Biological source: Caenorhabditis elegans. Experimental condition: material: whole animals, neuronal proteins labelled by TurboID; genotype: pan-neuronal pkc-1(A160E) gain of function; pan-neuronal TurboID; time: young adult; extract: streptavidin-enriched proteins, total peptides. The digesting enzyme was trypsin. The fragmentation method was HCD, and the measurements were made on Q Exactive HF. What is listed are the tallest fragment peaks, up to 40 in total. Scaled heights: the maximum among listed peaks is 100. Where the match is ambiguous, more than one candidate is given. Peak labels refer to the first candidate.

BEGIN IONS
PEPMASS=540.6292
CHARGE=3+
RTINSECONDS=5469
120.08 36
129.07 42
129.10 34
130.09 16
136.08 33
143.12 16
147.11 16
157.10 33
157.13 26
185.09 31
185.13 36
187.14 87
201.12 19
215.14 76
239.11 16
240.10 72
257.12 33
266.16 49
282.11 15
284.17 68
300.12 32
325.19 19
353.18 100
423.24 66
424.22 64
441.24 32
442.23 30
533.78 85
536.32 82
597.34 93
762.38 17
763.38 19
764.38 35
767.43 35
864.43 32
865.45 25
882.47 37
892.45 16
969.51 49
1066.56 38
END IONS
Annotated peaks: y1 at 147.11; y2 at 284.17; y5 at 597.34; y7 at 767.43; y8 at 882.47; y9 at 969.51; y10 at 1066.56; y10 2+ at 533.78; b2 at 257.12; b4 at 441.24; y1-H2O at 129.10; y1-NH3 at 130.09; y2-H2O at 266.16; y8-NH3 at 865.45; b2-H2O at 239.11; b2-NH3 at 240.10; b3-NH3 at 353.18; b4-H2O at 423.24; b4-NH3 at 424.22; b5-H2O at 536.32; b9-H2O at 892.45; int PS-CO at 157.10; int IA-CO at 157.13; int PS at 185.09; int IA at 185.13; int PSD-H2O at 282.11; int PSD at 300.12
Candidate: QQIAIPSDGIAEIHK
ID confidence: very high
Modified residues: none; Formula: C71H118N20O23; Calculated mass: 1618.8679 Da; Share of listed intensity explained: 72%; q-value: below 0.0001